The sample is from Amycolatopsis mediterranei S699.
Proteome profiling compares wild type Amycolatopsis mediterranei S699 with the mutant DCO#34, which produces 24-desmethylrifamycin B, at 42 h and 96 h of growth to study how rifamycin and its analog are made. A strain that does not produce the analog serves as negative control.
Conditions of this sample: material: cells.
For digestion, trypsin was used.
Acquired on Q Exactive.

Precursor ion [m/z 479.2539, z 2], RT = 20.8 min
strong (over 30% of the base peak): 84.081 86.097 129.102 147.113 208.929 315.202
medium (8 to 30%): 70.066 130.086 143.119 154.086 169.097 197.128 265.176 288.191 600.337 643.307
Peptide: NDKDGIPAK
Confidence in the match: good
Formula: C40H68N12O15 | Monoisotopic mass: 956.4927 Da | Precursor error: +0.6 ppm | Explained intensity: 74% | Protein: Large ribosomal subunit protein uL2 (rplB, A0A9R0NRE5) | Location: 70-78 | Neutral mass: 956.493 Da
Peak annotations: Imm-P = 70.07 | Imm-K-NH3 = 84.08 | Imm-L/I = 86.10 | y(1)-H2O = 129.10 | y(1)-NH3 = 130.09 | y(1) = 147.11 | PA internal = 169.10 | y(3) = 315.20 | y(6) = 600.34 | b(6) = 643.31